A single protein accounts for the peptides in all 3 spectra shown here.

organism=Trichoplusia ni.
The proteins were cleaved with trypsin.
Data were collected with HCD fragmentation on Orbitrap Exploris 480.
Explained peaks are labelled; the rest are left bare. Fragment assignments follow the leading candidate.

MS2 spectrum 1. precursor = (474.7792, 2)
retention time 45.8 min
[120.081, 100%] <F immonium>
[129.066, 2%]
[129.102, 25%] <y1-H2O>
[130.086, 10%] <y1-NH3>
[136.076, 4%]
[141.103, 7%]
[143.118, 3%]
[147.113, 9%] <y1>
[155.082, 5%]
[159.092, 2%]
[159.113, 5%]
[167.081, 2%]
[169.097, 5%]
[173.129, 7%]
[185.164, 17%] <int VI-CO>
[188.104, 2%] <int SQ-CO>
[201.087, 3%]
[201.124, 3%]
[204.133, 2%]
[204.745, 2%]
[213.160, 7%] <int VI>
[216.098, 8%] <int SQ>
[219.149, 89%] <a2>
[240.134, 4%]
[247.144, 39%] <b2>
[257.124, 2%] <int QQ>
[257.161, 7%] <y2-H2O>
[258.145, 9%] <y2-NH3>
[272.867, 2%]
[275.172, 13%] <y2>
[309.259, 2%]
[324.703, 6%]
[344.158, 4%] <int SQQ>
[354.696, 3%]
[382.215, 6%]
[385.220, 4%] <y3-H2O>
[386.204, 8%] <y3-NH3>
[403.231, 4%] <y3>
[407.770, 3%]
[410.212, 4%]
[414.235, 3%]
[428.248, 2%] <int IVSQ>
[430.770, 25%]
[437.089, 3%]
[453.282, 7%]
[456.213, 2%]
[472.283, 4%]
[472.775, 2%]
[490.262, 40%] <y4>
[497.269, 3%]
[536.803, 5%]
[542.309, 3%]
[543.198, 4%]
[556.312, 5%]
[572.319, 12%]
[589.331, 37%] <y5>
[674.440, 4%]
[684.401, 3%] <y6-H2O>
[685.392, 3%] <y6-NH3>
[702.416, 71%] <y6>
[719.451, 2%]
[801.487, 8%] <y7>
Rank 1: FVIVSQQK 99%

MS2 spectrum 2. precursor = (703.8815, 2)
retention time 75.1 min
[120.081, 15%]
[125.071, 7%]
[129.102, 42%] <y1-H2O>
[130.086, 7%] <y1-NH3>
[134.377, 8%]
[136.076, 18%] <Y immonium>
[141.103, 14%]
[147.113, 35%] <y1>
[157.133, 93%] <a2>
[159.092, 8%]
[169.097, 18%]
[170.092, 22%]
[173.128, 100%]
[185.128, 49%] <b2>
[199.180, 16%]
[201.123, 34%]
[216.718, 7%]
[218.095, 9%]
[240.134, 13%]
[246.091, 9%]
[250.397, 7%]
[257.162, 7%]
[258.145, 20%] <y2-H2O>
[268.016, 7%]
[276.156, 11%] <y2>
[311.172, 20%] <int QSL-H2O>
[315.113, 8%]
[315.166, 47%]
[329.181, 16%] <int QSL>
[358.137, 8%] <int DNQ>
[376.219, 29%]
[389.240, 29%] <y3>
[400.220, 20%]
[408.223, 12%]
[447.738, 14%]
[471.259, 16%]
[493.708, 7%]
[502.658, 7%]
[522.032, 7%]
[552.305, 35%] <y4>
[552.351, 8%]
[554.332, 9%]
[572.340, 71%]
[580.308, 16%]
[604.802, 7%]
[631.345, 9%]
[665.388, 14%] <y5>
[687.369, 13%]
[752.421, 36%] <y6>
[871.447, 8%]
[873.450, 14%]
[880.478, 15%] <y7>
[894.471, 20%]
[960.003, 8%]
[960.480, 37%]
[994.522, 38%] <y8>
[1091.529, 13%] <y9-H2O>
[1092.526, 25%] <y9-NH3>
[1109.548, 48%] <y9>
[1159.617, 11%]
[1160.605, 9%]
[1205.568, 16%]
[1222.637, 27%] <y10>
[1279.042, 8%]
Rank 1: ALLDNQSLYLEK 99%

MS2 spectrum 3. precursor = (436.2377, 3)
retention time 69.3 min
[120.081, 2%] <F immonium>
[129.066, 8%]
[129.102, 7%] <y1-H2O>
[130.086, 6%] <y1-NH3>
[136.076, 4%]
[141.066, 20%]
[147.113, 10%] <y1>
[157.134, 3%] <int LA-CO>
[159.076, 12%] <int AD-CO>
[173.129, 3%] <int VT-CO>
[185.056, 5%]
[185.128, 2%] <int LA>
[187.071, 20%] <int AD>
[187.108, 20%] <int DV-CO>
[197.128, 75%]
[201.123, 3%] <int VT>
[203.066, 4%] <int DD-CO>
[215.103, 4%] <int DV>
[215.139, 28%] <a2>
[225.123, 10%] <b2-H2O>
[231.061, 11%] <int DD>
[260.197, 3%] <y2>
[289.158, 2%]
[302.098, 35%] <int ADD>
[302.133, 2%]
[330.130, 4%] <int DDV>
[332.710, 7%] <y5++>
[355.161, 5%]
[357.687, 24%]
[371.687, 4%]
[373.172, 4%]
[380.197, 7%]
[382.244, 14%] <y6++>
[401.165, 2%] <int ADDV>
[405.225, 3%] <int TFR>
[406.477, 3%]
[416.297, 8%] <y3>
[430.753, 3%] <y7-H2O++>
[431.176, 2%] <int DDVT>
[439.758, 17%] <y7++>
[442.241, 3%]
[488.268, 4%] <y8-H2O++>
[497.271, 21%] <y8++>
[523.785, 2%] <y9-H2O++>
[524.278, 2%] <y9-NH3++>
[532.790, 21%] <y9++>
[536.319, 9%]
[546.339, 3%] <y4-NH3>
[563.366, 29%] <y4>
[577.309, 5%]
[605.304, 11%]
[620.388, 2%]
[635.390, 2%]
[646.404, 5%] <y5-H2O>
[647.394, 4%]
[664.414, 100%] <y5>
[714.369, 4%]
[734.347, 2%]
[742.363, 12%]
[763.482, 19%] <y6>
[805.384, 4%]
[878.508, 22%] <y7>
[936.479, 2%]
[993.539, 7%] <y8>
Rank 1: ELADDVTFRLK 99%

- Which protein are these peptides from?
  Transcription initiation factor TFIID subunit 6 (LOC113492730, A0A7E5VCY3).

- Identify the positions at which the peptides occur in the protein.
  ELADDVTFRLK (36-46), ALLDNQSLYLEK (274-285), FVIVSQQK (520-527).

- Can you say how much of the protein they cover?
  31 of 625 residues covered (5%).